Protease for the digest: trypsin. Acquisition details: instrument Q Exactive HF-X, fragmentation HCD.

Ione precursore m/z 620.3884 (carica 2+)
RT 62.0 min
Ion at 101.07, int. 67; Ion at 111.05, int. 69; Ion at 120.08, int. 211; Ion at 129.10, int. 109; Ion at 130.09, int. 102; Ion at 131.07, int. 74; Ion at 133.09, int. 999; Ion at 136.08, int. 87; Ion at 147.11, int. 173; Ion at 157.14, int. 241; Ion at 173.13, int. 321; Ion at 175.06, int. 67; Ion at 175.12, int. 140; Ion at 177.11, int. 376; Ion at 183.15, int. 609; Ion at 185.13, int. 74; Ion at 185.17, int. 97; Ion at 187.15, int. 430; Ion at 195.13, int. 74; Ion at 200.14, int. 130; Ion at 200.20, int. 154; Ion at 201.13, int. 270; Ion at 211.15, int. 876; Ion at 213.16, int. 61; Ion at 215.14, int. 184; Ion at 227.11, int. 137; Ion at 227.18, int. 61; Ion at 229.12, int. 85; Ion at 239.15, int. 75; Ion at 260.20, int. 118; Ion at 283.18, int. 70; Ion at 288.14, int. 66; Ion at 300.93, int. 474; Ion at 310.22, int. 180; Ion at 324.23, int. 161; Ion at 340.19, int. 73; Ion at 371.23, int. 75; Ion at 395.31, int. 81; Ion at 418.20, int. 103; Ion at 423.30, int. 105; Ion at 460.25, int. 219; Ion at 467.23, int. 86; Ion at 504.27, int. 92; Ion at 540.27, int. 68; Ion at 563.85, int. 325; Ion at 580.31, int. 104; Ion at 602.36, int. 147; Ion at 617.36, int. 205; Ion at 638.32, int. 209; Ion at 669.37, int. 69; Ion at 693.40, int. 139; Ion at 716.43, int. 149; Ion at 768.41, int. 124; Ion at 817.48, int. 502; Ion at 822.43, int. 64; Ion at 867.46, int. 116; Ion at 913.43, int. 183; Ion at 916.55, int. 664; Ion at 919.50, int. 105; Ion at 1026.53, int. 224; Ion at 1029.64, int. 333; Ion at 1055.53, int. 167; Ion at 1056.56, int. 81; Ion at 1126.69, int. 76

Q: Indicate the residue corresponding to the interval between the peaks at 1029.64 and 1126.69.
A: The spacing of 97.05 matches proline (P), whose residue mass is 97.05.

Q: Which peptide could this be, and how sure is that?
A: LPIVTVLDELK
Confidence: 99%

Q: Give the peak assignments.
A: y1-H2O = 129.10 | y1-NH3 = 130.09 | y1 = 147.11 | a2 = 183.15 | b2 = 211.15 | y2 = 260.20 | int. PIV = 310.22 | b3 = 324.23 | y3-H2O = 371.23 | a4 = 395.31 | b4 = 423.30 | y4 = 504.27 | y10^2 = 563.85 | y5 = 617.36 | y6 = 716.43 | y7 = 817.48 | y8 = 916.55 | y9 = 1029.64 | y10 = 1126.69

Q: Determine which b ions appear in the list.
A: b2, b3 and b4.

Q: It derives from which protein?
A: ATP-dependent Clp protease ATP-binding subunit ClpX (clpX, A0AB35FYZ7, Leuconostoc gelidum), residues 309 to 319; it is shared, with other genes numbering 1.

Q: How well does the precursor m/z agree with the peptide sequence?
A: We calculate m/z 620.3816, so the error is +11.0 ppm.

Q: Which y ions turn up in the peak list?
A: y1, y2, y4, y5, y6, y7, y8, y9 and y10.